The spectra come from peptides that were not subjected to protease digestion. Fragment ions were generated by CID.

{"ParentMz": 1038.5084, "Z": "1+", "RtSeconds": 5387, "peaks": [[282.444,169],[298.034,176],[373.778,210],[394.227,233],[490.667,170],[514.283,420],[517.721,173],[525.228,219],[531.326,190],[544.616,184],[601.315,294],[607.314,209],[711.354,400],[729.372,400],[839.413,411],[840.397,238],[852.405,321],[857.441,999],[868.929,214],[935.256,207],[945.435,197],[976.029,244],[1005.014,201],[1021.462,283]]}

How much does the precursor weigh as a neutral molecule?
1037.501 Da, calculated as (m/z − 1.00728) × 1.

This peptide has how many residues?
Length: 9 residues.

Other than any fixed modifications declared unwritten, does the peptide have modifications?
No, nothing to report.

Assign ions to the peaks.
  514.283 b5
  525.228 y4
  601.315 b6
  729.372 b7
  839.413 b8-H2O
  840.397 b8-NH3
  852.405 y7

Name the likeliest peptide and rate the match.
SVVDISQQY, very strong

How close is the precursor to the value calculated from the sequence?
Against the calculated m/z of 1038.5102, the error is -1.7 ppm.

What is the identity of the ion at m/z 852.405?
The peak at m/z 852.405 is y7: the last 7 residues (VDISQQY), charge 1+.

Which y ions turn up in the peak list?
y4 and y7.